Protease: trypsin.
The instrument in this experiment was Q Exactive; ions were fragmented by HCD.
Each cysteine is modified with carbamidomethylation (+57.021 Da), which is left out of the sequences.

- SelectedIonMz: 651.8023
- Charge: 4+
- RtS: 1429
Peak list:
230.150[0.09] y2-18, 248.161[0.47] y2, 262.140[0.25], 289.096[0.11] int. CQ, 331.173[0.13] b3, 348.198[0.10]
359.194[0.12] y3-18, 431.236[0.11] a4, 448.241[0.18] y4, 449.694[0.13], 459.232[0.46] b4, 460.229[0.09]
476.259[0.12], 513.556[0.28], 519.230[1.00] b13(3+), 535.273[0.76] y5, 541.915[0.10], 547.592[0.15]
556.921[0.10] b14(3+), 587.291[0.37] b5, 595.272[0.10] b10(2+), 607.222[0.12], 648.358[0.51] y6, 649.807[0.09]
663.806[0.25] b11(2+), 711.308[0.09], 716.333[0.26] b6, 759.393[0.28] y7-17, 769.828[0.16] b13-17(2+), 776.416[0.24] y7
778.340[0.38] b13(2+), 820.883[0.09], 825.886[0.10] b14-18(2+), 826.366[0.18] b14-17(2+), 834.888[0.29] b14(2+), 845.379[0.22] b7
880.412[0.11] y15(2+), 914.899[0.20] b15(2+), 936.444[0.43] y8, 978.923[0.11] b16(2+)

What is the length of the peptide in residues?
The peptide has 22 residues.

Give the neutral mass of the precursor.
That works out to 2603.180 Da: (m/z − 1.00728) × 4.

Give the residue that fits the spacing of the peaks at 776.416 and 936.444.
The spacing comes out at 160.028. That corresponds to cysteine (C) with carbamidomethylation, residue mass 160.031.

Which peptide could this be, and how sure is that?
RSSQQEESKEHNDLCQLSAETK
Certainty: 99%
Close rivals: none in contention

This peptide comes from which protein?
Coilin (COIL, Q8RWK8), residues 233 to 254.

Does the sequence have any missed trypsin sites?
Missed cleavages: 2; C-terminal to R1 and K9.

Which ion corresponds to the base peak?
At m/z 519.230: b13(3+), corresponding to the first 13 residues (RSSQQEESKEHND), charge 3+.